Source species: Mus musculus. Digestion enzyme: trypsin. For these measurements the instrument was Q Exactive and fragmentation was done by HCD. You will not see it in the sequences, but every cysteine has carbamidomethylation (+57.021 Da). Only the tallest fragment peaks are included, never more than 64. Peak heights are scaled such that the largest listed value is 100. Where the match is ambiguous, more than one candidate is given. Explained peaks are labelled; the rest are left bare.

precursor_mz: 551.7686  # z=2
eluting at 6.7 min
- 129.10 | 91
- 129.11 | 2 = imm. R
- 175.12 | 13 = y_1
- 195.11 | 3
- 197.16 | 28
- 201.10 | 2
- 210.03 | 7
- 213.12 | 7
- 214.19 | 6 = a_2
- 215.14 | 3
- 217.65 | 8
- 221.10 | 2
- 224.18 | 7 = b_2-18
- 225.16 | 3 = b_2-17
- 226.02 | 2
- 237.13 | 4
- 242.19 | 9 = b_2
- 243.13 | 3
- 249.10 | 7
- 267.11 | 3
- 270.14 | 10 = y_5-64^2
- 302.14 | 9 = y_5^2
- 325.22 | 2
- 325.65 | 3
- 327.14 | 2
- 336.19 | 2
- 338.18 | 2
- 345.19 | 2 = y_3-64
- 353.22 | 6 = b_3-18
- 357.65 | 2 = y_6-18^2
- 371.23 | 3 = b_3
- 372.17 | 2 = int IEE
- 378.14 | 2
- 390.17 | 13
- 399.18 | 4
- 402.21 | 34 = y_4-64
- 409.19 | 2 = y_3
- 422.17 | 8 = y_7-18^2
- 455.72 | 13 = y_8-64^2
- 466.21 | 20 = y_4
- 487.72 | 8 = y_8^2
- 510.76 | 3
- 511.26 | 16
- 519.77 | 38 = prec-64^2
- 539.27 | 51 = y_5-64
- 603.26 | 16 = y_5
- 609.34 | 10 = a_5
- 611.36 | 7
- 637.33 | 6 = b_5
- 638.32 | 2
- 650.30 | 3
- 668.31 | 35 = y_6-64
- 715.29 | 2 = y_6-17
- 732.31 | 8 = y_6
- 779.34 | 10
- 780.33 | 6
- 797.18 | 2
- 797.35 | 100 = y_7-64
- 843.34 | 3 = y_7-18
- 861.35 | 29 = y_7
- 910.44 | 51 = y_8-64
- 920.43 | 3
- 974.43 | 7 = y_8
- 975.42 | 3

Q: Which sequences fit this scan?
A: KIEEHGSM(+15.99)R
Conf.: near certain

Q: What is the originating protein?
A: Major urinary protein 20 (Mup20, Q5FW60), residues 50 to 58; it is shared, with other genes numbering 3.

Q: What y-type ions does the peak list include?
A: y1, y3, y4, y5, y6, y7 and y8.

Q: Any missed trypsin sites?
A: Count: 1. Location: after K1.

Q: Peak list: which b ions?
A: b2, b3 and b5.